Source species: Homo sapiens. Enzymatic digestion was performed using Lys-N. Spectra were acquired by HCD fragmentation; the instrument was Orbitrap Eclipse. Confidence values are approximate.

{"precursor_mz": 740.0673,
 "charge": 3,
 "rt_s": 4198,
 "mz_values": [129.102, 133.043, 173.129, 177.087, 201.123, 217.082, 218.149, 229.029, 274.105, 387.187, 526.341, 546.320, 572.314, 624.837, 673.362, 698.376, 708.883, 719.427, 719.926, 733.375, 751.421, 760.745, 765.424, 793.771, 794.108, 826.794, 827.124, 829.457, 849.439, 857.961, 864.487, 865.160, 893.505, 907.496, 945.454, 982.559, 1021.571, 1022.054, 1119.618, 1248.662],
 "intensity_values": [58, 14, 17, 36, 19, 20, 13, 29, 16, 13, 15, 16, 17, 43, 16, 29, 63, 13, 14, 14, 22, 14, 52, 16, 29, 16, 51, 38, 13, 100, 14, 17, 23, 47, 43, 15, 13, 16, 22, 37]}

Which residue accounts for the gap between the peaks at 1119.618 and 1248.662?
With a residue mass of 129.043, glutamate (E) matches the gap of 129.044.

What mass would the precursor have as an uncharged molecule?
M = (m/z − 1.00728) × 3 = 2217.180 Da.

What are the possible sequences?
  KRLEAELAAHEPAIQGVLDTG - secure, 99%

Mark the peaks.
177.09 is y2, 217.08 is int DT, 274.11 is y3-18, 387.19 is y4-18, 624.84 is b11(2+), 673.36 is b12(2+), 708.88 is b13(2+), 765.42 is b14(2+), 829.46 is b15(2+), 849.44 is b16-17(2+), 857.96 is b16(2+), 893.51 is b8-18, 907.50 is b17(2+), 982.56 is b9, 1119.62 is b10, 1248.66 is b11